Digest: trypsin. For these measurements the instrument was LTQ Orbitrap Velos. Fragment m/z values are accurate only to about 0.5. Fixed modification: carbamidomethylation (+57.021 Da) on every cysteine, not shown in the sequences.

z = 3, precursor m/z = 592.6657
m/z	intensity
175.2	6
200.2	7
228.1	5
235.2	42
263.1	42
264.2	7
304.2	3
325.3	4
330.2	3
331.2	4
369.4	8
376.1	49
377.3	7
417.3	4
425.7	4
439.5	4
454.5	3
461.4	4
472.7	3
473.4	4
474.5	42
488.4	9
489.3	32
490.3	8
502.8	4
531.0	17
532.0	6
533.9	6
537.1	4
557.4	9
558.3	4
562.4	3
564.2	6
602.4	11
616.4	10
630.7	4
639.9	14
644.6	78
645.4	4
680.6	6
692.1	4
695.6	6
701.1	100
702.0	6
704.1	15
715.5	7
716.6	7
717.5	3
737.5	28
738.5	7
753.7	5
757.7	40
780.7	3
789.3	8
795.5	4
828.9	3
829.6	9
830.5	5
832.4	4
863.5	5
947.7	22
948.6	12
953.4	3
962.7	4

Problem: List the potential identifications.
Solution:
1. DFILLNLPIPHEQAR	0.99

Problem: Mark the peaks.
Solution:
  175.2 y1
  228.1 y2-H2O
  235.2 a2
  263.1 b2
  376.1 b3
  377.3 b3+i
  425.7 y7^2
  474.5 y8^2
  489.3 b4
  490.3 b4+i
  531.0 y9^2
  602.4 b5
  644.6 y11^2
  701.1 y12^2
  737.5 y6
  738.5 y6+i
  757.7 y13^2
  829.6 b7
  830.5 b7+i
  947.7 y8
  948.6 y8+i

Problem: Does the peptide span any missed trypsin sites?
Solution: The peptide contains none.

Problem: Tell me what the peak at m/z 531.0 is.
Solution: m/z 531.0 is labelled y9^2, which refers to the last 9 residues (LPIPHEQAR), charge 2+.

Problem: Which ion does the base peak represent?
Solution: m/z 701.1 = y12^2; the last 12 residues (LLNLPIPHEQAR), charge 2+.

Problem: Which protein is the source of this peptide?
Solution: C4a anaphylatoxin (JEQ12_010475, A0A836CVH6), residues 81 to 95 (other genes whose proteins hold it: 2).